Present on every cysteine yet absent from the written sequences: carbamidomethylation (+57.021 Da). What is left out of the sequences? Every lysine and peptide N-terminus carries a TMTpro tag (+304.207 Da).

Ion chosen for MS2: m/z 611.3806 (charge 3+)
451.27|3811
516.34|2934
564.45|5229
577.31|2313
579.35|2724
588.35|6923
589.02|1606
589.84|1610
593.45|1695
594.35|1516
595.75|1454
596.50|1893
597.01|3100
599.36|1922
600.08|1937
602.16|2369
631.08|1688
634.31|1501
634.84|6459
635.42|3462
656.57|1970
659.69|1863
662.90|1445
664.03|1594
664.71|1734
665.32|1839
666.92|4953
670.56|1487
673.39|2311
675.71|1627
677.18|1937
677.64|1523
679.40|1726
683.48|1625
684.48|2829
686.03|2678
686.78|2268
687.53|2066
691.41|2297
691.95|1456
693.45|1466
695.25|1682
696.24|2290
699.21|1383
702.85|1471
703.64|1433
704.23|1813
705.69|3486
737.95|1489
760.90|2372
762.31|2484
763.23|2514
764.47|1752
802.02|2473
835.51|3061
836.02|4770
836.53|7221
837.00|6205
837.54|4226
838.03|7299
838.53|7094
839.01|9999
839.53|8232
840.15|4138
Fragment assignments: 451.27 y1, 564.45 y2, 679.40 y3, 836.53 b2, 577.31 b5^2, 634.84 b6^2, 691.41 b7^2
Sequence: KVTSEDLK
Match probability: 90%
Chemical formula: C63[13C]21H145N13[15N]6O24
Error: -2.0 ppm
Intensity explained: 15%
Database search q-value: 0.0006
Precursor neutral mass: 1831.120 Da
Residues whose order the peaks leave open: K1-V2, T3-E5

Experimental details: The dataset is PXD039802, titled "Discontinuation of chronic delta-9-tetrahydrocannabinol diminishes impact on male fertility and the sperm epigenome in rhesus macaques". Source species: Macaca mulatta. Sample conditions: run type: fraction series; material: seminal fluid; mixed conditions: pre-THC, moderate THC, heavy THC and post-discontinuation samples plus pooled reference. The proteins were cleaved with trypsin. Acquired on Orbitrap Fusion. Low-resolution MS/MS; allow 0.5 m/z on fragment masses.